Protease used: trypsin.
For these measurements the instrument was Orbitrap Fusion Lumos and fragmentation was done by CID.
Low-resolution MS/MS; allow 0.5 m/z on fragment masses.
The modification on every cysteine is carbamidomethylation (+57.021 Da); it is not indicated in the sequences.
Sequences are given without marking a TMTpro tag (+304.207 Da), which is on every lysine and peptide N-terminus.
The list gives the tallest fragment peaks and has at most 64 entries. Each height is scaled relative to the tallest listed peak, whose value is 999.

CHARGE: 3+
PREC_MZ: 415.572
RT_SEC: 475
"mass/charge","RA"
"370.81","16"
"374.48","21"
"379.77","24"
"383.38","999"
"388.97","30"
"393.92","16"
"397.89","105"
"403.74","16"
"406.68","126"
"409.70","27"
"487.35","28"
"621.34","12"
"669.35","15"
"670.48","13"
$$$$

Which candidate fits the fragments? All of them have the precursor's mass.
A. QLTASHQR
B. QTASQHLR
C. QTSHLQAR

C: QTSHLQAR. b and y ions matched to peaks: 1 for A, 1 for B and 5 for C.

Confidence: 99%
Identified fragments:
374.48	y3
379.77	b4^2
397.89	y7-18^2
406.68	y7^2
409.70	p-18^3
487.35	y4